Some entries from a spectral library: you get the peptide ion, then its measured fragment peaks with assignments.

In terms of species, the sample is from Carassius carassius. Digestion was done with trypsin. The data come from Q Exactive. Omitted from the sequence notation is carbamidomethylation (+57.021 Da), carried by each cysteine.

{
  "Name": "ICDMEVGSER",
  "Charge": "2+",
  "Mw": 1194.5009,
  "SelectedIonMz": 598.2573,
  "Mz": [1082.425, 922.391, 820.120, 807.361, 693.344, 649.666, 614.350, 564.889, 547.290, 546.942, 532.943, 418.745, 389.151, 288.009, 257.095, 250.035, 185.054, 182.108, 175.119, 162.476, 162.421],
  "ab": [14, 100, 11, 21, 14, 19, 9, 10, 14, 15, 12, 28, 8, 6, 7, 6, 5, 4, 6, 4, 14],
  "ion": ["y9", "y8", "", "y7", "", "", "", "", "y5", "", "", "", "b3", "", "", "", "", "", "y1", "", ""]
}
Estimated confidence: 99%

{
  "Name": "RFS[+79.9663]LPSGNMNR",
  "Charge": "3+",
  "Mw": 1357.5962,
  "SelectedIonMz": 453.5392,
  "Mz": [1071.948, 910.376, 894.491, 866.494, 775.354, 757.346, 722.387, 706.400, 705.386, 698.368, 688.281, 681.342, 678.297, 671.256, 661.272, 660.287, 649.203, 614.067, 606.317, 591.266, 584.259, 574.237, 546.403, 534.244, 517.218, 504.218, 500.187, 497.284, 486.282, 469.257, 468.231, 458.287, 441.260, 420.767, 420.203, 418.376, 418.326, 415.208, 413.262, 409.668, 398.214, 389.701, 389.183, 389.023, 374.902, 373.198, 357.204, 356.893, 353.198, 340.873, 338.882, 330.560, 327.176, 312.020, 304.176, 303.661, 289.161, 285.133, 276.182, 272.135, 267.148, 255.108, 243.133, 237.134, 226.180, 175.119, 169.134, 162.292, 162.234, 157.097, 155.118],
  "ab": [2, 39, 13, 5, 15, 3, 2, 5, 11, 20, 18, 2, 43, 6, 10, 2, 3, 2, 15, 31, 2, 2, 2, 10, 2, 2, 2, 7, 100, 13, 1, 34, 2, 2, 11, 2, 2, 2, 2, 2, 7, 1, 1, 2, 8, 21, 1, 5, 1, 1, 5, 1, 1, 1, 17, 6, 5, 1, 1, 5, 1, 1, 2, 1, 2, 7, 1, 1, 1, 1, 2],
  "ion": ["", "", "", "", "y7", "y7-H2O", "", "", "", "", "", "", "y6", "", "y6-NH3", "y6-H2O", "", "", "", "y5", "b4", "y5-NH3", "", "y4", "y4-NH3", "", "", "", "b4-H3PO4", "", "", "", "", "", "y3", "", "", "", "", "", "", "", "", "", "", "b3-H3PO4", "", "", "", "", "", "", "", "", "b2", "", "y2", "", "a2", "y2-NH3", "", "", "", "", "", "y1", "", "", "", "", ""]
}
Estimated confidence: 99%